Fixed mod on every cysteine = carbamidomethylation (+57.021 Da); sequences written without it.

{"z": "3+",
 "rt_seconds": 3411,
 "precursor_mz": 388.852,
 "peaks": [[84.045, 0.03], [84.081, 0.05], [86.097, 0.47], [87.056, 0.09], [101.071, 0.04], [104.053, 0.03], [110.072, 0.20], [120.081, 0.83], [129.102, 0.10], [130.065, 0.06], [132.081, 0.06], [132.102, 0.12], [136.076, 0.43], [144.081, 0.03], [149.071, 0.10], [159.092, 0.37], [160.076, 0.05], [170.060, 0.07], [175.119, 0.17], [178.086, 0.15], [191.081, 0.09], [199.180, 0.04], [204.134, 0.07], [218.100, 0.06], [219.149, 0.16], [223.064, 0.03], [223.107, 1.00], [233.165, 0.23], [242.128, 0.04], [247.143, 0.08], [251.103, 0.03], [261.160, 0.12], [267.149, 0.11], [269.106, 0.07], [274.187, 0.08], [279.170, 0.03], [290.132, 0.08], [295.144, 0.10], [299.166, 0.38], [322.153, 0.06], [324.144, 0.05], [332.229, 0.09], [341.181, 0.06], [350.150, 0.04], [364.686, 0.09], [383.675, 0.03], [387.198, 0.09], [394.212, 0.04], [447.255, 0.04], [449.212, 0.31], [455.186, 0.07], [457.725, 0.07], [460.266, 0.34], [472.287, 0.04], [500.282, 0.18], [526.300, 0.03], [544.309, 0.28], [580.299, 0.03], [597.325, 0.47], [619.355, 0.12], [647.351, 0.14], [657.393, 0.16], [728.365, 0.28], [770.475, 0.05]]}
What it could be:
1. SYWMHWVR (99%)
Mods: none | Elemental formula: C56H73N15O11S | Calculated mass: 1163.5335 Da | Bond coverage: 6 of 7 | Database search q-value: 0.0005 | Taxon: Homo sapiens
What each peak is:
y1 175.119
y2 274.187
y3 460.266
y4 597.325
y4^2+ 299.166
y5 728.365
y5^2+ 364.686
y6^2+ 457.725
b2 251.103
y4-NH3 580.299
y6-NH3^2+ 449.212
a2 223.107
MH internal 269.106
YW-CO internal 322.153
HW internal 324.144
YW internal 350.150
WMH internal 455.186
imm(M) 104.053
imm(H) 110.072
imm(Y) 136.076
imm(W) 159.092

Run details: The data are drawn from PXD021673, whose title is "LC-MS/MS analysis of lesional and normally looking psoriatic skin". In terms of species, the sample is from Homo sapiens. Experimental condition: material: healthy skin; clinical group: healthy volunteer. Proteins were digested with trypsin. Note that the data were acquired on Q Exactive with HCD fragmentation.